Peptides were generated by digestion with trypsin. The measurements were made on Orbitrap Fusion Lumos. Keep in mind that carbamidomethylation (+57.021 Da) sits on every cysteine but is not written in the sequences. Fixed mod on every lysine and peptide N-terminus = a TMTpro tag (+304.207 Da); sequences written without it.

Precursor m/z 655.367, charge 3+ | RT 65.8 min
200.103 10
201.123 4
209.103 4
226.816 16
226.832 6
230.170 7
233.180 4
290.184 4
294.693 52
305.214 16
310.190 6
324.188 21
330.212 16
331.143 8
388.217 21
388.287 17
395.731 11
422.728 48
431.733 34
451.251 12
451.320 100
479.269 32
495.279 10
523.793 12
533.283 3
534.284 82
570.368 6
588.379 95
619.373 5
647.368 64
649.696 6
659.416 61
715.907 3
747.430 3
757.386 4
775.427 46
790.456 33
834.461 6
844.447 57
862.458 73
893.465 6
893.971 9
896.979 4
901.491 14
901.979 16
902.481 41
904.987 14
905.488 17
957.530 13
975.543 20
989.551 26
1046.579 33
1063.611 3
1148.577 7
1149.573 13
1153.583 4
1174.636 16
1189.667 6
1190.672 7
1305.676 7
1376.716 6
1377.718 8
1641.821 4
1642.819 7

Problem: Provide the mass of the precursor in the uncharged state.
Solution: First m/z − 1.00728, then × 3: 1963.079 Da.

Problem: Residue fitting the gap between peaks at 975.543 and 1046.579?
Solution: The step is 71.036; alanine (A) has residue mass 71.037 and matches it.

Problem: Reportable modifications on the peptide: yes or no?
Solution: No, none.

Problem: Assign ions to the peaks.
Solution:
451.320	y1
588.379	y2
294.693	y2^2
659.416	y3
330.212	y3^2
790.456	y4
395.731	y4^2
989.551	y6
495.279	y6^2
1189.667	y8
715.907	y10^2
534.284	b2
647.368	b3
775.427	b4
862.458	b5
975.543	b6
1046.579	b7
1174.636	b8
1305.676	b9
1376.716	b10
757.386	b11^2
570.368	y2-H2O
901.491	y5-NH3
451.251	y5-NH3^2
844.447	b5-H2O
957.530	b6-H2O
619.373	a3
747.430	a4
834.461	a5
649.696	p-NH3^3
200.103	int AQ
201.123	int SI
209.103	int AH
331.143	int AQM
305.214	whole tag
1190.672	y8+i
1377.718	b10+i

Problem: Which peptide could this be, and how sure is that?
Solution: NDLQSIAQMAHK, 99%

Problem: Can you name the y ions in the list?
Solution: y1, y2, y3, y4, y6, y8 and y10.